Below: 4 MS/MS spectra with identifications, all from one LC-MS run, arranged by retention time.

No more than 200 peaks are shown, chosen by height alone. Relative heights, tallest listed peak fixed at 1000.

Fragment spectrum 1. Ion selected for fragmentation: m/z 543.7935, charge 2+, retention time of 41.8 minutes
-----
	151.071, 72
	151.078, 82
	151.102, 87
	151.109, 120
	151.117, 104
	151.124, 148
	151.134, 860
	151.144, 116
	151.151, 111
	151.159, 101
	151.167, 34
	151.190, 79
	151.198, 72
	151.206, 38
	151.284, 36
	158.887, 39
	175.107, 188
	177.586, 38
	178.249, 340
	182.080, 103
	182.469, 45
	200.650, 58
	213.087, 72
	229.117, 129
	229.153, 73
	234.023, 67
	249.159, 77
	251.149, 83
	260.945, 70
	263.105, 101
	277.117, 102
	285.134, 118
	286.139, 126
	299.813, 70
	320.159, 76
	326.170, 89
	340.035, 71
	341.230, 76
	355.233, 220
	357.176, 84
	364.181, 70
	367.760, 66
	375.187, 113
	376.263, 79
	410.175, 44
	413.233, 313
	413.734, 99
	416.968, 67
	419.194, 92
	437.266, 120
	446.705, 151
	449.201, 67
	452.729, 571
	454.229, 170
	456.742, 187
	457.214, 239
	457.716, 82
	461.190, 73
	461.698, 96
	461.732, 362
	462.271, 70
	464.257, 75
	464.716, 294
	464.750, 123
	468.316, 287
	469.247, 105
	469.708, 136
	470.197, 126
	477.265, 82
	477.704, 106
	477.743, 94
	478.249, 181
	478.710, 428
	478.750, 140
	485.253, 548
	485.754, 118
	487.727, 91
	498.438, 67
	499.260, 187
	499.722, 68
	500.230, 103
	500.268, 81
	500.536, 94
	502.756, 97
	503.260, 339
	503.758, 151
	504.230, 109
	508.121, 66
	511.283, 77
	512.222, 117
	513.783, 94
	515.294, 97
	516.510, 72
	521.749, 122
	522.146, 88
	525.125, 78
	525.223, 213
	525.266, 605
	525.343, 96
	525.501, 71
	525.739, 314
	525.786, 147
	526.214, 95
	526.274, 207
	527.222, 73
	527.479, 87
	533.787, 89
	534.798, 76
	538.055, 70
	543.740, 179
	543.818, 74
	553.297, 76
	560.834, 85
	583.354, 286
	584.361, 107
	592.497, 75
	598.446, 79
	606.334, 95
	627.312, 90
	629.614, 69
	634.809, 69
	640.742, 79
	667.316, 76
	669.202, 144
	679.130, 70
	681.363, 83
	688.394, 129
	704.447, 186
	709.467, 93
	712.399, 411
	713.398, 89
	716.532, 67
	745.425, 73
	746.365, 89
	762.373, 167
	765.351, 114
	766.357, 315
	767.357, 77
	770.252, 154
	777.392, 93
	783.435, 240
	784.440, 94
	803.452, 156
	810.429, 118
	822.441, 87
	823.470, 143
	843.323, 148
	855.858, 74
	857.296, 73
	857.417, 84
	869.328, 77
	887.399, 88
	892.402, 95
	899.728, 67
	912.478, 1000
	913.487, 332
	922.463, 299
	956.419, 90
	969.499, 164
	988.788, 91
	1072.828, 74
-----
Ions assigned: 175.107 y2, 375.187 y4, 504.230 y5, 341.230 b3, 583.354 b5, 712.399 b6, 783.435 b7, 912.478 b8, 456.742 b8++, 969.499 b9, 485.253 b9++, 286.139 y3-H2O, 357.176 y4-H2O, 485.754 b9++ 13C, 584.361 b5 13C, 713.398 b6 13C, 784.440 b7 13C, 913.487 b8 13C
Proposed sequence: ALRELEAEGV [high]
Monoisotopic mass: 1085.5717 Da; Share of listed intensity explained: 19%

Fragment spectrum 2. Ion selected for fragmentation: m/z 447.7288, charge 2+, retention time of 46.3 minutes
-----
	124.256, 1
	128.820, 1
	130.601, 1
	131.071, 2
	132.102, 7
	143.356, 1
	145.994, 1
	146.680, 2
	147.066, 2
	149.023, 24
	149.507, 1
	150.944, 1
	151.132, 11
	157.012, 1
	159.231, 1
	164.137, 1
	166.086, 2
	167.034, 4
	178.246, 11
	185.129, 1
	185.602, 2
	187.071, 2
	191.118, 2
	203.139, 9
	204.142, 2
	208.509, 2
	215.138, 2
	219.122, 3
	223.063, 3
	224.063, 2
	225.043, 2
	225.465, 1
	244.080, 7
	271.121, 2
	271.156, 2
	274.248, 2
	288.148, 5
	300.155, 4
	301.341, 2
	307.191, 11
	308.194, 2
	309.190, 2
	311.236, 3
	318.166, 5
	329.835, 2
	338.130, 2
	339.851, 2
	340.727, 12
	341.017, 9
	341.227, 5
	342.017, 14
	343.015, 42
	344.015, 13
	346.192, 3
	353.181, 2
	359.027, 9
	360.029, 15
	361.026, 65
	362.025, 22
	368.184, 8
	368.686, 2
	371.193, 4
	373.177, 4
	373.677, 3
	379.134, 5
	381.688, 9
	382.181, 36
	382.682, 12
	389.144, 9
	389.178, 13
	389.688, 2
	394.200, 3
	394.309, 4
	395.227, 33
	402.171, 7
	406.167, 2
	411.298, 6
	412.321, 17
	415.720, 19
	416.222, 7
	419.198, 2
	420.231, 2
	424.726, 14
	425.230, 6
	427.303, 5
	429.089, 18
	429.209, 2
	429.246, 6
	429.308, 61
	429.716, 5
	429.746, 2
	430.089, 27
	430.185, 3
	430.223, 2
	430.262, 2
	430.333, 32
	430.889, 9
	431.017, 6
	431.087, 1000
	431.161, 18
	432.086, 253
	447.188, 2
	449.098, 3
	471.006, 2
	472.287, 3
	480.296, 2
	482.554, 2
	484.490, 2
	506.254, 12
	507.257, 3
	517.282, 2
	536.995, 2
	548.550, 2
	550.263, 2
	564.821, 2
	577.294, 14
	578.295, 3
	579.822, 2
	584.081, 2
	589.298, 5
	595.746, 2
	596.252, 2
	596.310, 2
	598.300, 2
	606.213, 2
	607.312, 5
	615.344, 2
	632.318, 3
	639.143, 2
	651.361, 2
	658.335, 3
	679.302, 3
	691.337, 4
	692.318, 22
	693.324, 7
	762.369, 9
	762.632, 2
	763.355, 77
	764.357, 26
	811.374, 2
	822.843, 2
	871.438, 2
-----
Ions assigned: 132.102 y1, 203.139 y2, 318.166 y3, 607.312 y6, 288.148 b2, 506.254 b4, 577.294 b5, 692.318 b6, 763.355 b7, 382.181 b7++, 185.129 y2-H2O, 300.155 y3-H2O, 371.193 y4-H2O, 589.298 y6-H2O, 271.121 b2-NH3, 373.177 b7-H2O++, 204.142 y2 13C, 373.677 b7-H2O++ 13C, 382.682 b7++ 13C, 507.257 b4 13C, 578.295 b5 13C, 693.324 b6 13C, 764.357 b7 13C
Proposed sequence: MRAFADAL [fairly high]
Monoisotopic mass: 893.4429 Da; Share of listed intensity explained: 12%

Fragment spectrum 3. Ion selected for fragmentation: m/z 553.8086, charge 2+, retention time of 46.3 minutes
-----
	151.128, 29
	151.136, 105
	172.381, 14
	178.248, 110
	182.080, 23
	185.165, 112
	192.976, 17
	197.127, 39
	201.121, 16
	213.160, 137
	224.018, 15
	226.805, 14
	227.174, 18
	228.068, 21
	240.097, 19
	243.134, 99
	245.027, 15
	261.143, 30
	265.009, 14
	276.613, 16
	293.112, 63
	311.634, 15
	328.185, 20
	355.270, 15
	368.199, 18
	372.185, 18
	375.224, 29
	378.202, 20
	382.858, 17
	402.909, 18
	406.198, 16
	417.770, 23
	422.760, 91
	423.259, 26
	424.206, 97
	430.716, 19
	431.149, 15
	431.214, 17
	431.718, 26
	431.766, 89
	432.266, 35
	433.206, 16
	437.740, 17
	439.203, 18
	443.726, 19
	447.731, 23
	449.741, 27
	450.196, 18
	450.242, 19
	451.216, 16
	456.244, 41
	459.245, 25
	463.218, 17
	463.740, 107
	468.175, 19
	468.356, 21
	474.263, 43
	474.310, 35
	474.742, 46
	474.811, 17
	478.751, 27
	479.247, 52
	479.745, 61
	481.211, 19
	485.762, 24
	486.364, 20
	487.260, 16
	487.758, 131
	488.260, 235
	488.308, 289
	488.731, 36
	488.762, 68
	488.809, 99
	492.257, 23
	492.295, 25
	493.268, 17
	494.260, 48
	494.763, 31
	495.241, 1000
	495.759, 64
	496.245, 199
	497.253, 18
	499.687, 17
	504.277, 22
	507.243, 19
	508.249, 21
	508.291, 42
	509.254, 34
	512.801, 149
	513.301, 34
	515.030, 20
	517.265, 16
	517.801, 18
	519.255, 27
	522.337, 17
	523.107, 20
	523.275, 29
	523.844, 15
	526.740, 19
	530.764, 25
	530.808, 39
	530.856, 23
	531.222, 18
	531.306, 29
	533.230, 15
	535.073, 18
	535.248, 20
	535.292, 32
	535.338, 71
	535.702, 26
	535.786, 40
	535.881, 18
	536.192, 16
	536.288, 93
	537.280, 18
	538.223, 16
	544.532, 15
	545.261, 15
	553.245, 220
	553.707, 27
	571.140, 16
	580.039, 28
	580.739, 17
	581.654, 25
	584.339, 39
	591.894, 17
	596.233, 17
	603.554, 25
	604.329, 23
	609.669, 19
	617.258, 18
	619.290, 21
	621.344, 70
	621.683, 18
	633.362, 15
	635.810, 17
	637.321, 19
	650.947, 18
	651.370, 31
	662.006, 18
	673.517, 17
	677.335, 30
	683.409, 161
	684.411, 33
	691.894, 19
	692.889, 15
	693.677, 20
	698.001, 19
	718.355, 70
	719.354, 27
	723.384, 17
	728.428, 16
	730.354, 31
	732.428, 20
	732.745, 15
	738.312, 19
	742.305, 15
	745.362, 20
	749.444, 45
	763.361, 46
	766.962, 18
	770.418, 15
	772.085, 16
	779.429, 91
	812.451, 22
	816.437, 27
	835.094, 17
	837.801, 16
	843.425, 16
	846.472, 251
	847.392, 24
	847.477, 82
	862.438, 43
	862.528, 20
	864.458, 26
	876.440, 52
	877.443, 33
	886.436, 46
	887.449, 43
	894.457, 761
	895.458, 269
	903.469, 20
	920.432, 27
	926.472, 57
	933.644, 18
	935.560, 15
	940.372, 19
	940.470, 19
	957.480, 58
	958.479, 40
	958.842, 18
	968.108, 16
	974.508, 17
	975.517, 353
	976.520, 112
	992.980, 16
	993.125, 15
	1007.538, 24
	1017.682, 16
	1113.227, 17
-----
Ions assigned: 261.143 y2, 424.206 y3, 523.275 y4, 651.370 y5, 779.429 y6, 894.457 y7, 447.731 y7++, 1007.538 y8, 504.277 y8++, 213.160 b2, 328.185 b3, 456.244 b4, 584.339 b5, 683.409 b6, 846.472 b7, 975.517 b8, 488.260 b8++, 243.134 y2-H2O, 406.198 y3-H2O, 633.362 y5-H2O, 876.440 y7-H2O, 495.759 y8-NH3++, 479.745 b8-NH3++, 185.165 a2, 372.185 DQK internal, 488.762 b8++ 13C, 684.411 b6 13C, 847.477 b7 13C, 877.443 y7-H2O 13C, 895.458 y7 13C, 976.520 b8 13C
Proposed sequence: VIDQKVYEI [high]
Monoisotopic mass: 1105.6019 Da; Share of listed intensity explained: 34%

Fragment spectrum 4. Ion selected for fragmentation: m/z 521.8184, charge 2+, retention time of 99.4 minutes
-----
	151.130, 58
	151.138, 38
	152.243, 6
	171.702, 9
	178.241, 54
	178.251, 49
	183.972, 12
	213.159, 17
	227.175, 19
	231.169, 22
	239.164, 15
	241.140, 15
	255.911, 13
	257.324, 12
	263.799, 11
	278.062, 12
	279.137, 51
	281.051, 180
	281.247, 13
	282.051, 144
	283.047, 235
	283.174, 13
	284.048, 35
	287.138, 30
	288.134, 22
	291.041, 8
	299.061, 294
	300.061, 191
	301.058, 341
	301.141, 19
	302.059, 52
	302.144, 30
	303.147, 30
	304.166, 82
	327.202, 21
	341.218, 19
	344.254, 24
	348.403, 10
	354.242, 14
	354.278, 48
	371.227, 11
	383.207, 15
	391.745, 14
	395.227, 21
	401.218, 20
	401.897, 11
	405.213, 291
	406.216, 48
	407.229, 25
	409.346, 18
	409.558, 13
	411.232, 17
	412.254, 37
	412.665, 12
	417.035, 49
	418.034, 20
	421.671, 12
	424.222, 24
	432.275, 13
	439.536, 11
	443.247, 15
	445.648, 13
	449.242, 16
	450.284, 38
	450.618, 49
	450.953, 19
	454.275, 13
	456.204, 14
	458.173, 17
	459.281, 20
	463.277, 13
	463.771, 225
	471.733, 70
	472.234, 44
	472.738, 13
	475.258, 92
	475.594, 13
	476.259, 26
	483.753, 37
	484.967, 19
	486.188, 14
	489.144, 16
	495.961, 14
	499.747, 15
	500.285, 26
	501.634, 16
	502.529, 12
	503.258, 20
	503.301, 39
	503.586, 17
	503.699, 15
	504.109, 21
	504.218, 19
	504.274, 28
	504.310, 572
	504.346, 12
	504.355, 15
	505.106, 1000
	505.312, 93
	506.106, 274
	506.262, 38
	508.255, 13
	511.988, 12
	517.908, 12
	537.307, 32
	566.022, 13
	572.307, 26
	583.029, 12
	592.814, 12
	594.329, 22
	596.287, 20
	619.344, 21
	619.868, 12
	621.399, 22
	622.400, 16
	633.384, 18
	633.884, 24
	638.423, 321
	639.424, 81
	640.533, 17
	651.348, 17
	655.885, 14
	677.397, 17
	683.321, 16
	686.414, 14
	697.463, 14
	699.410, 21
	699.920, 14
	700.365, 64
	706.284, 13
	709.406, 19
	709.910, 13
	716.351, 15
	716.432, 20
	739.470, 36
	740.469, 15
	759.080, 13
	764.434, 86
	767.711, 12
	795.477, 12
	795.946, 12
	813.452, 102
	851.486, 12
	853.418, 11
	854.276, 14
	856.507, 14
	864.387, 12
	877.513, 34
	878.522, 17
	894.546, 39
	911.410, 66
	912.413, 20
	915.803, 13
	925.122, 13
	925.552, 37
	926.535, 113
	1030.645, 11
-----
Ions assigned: 304.166 y2, 405.213 y3, 227.175 b2, 341.218 b3, 412.254 b4, 638.423 b6, 739.470 b7, 925.552 b8, 500.285 y4-H2O, 395.227 b4-NH3, 621.399 b6-NH3, 406.216 y3 13C, 622.400 b6-NH3 13C, 639.424 b6 13C, 740.469 b7 13C
Proposed sequence: ILNALLTWV [fairly high]
Monoisotopic mass: 1041.6223 Da; Share of listed intensity explained: 14%
Another precursor seems to contribute: IVDPFQILV, charge 2, m/z 522.31; its peaks: 213.159 b2, 231.169 y2, 344.254 y3, 572.307 b5, 700.365 b6, 716.432 y6, 813.452 b7, 926.535 b8

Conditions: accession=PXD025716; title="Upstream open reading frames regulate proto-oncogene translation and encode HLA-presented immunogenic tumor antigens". The specimen is from Homo sapiens. The samples were not digested with a protease. MS2 fragmentation method: CID.